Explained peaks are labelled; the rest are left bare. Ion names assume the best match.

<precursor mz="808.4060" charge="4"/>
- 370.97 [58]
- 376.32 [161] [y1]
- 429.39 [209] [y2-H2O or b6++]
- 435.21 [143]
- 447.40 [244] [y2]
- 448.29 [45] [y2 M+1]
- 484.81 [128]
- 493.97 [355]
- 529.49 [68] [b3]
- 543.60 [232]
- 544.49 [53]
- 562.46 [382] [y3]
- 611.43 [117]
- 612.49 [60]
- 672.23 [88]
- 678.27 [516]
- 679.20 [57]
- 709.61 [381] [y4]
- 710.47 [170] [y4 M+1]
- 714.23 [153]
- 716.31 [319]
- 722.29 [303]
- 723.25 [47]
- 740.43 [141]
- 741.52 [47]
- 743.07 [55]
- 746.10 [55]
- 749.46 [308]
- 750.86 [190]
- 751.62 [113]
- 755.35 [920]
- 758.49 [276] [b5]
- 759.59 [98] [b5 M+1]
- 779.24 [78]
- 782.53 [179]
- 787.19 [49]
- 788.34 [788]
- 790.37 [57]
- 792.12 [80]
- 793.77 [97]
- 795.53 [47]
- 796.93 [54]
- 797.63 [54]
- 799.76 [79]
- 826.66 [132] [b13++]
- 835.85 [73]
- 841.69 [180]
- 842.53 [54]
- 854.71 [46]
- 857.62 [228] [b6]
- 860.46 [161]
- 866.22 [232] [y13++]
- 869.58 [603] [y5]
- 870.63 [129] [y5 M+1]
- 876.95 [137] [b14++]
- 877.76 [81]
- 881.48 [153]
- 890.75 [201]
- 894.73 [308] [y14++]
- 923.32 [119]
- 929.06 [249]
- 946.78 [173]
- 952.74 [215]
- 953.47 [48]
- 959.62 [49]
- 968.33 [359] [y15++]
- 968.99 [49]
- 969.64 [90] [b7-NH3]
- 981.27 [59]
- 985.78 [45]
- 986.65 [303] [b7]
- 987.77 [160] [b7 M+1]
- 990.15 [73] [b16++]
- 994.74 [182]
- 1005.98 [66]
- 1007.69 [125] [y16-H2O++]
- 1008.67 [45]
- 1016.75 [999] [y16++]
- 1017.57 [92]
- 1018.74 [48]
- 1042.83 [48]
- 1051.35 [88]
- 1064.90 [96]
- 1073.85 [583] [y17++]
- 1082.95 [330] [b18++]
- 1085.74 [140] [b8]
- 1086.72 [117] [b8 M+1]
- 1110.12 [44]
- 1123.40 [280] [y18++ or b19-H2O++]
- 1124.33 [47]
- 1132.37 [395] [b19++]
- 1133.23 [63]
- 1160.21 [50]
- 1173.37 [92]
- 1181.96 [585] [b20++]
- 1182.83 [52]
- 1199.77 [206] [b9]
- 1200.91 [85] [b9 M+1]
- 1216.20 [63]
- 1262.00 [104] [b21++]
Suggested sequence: [+229.1629]-IDATQVEVNPFGETPEGQVVC[+57.0215]FDAK[+229.1629] plus a sodium ion in place of a proton (+21.982 Da), site not determined
Est. probability: 90%
Species: Mus musculus
Neutral mass: 3229.595 Da

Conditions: The sample under study is from Mus musculus. Sample details: strain: Diversity Outbred; material: heart; mixed in run: 10 mice of ages 6, 12 and 18 months, both sexes. Protease: trypsin. The measurements used Orbitrap Fusion as the mass spectrometer and CID for fragmentation. Fragment masses are of low resolution, good to about 0.5 m/z.